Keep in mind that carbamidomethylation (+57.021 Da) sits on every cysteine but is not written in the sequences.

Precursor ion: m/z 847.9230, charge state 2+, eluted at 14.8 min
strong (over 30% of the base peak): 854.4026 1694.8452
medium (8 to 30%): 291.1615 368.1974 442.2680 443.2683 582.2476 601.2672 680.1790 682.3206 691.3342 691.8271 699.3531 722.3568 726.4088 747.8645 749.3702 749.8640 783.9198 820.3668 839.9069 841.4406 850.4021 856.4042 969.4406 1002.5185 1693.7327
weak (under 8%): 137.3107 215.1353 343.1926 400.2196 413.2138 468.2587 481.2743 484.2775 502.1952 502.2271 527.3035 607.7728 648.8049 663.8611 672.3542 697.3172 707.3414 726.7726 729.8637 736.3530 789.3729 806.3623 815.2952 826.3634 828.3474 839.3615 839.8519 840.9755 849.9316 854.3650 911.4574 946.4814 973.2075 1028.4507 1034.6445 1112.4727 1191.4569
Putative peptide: VTLQGNLDPGVM(ox)YGSK (90%)
Mods: oxidation on M12; Formula: C73H119N19O25S; Calculated mass: 1693.8345 Da; Precursor mass error: -1.8 ppm; Bond coverage: 7 of 15; Protein match: Uroporphyrinogen decarboxylase (HEM12, P32347); Residues: 296-311
Fragment ions: {"1694.8452": "precursor", "854.4026": "y_8", "726.4088": "b_7", "841.4406": "b_8", "691.3342": "y_13++", "747.8645": "y_14++", "682.3206": "y_6-H2O", "291.1615": "y_3", "601.2672": "y_5", "442.2680": "b_4", "969.4406": "y_9", "413.2138": "int LQGN", "481.2743": "b_5-H2O", "400.2196": "int TLQG", "789.3729": "y_15-H2O++"}

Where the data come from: The sample was prepared from Saccharomyces cerevisiae. Recorded for this sample: strain: BY4741; material: isolated vacuoles; genotype: wild type; time: stationary phase. Digested with trypsin.